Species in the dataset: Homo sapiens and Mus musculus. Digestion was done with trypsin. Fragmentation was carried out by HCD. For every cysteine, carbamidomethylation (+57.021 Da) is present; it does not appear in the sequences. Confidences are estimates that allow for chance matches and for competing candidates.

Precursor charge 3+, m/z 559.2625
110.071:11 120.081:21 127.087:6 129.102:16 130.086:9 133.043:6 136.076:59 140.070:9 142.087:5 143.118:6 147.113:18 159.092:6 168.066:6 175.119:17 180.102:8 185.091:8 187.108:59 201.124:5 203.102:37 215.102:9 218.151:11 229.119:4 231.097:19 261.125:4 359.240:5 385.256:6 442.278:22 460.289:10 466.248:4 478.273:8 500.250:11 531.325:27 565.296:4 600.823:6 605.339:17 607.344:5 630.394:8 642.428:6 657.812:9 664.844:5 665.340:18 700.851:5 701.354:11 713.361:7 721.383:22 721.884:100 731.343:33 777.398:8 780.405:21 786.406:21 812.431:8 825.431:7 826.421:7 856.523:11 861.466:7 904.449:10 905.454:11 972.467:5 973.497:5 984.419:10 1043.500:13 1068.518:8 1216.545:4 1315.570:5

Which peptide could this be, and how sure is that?
* DVFERDWYSPYAK	confident

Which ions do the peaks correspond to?
120.081 (immonium F) | 129.102 (y(1)-H2O) | 130.086 (y(1)-NH3) | 136.076 (immonium Y) | 147.113 (y(1)) | 159.092 (immonium W) | 187.108 (a(2)) | 201.124 (y(2)-NH3) | 215.102 (b(2)) | 218.151 (y(2)) | 478.273 (y(4)) | 565.296 (y(5)) | 657.812 (y(10)²⁺) | 731.343 (y(11)²⁺)
Another precursor seems to contribute: TELERAFGYYGPLR (3+, m/z 557.95): 175.119 (y(1)) | 231.097 (b(2)) | 385.256 (y(3)) | 442.278 (y(4)) | 605.339 (y(5)) | 825.431 (y(7)) | 904.449 (b(8))